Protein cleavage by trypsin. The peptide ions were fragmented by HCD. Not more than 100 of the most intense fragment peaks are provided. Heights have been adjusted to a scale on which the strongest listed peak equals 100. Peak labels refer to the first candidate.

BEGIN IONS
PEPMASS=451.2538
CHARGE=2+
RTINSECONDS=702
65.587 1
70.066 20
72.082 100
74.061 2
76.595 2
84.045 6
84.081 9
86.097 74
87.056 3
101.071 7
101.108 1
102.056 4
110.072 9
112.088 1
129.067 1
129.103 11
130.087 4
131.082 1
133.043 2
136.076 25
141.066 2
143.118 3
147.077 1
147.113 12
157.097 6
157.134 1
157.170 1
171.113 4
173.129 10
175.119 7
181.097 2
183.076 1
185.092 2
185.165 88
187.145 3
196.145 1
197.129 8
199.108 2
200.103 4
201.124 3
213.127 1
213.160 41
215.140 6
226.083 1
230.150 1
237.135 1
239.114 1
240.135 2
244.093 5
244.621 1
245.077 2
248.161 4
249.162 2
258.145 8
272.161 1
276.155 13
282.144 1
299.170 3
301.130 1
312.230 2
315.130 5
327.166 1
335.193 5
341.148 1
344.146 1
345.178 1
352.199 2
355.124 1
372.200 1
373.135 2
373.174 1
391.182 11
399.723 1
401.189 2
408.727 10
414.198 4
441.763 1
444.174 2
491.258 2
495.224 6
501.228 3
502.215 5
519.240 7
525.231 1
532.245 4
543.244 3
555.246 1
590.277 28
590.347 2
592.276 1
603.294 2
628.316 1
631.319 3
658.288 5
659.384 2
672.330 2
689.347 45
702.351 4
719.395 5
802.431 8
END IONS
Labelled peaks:
mz,ion
147.113,y1 +K
276.155,y2 +E
391.182,y3 +D
519.240,y4 +Q
590.277,y5 +A
689.347,y6 +V
345.178,y6^2+
802.431,y7 +L
213.160,b2 +VL
312.230,b3 +V
129.103,y1-H2O
130.087,y1-NH3
258.145,y2-H2O
373.174,y3-H2O
501.228,y4-H2O
502.215,y4-NH3
185.165,a2
143.118,internal-VA-CO
171.113,internal-VA
200.103,internal-AQ
244.093,internal-QD
245.077,internal-DE
299.170,internal-VAQ
315.130,internal-AQD
355.124,internal-QDE-H2O
373.135,internal-QDE
414.198,internal-VAQD
444.174,internal-AQDE
72.082,imm(V)
84.045,imm(E-H2O)
84.081,imm(K-NH3)
86.097,imm(L/I)
101.071,imm(Q)
101.108,imm(K)
102.056,imm(E)
Candidate: VLVAQDEK (confidence 99%)
Modifications: none; Elemental formula: C39H68N10O14; Matched intensity: 71%; Bond coverage: 7 of 7; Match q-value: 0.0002; Precursor neutral mass: 900.493 Da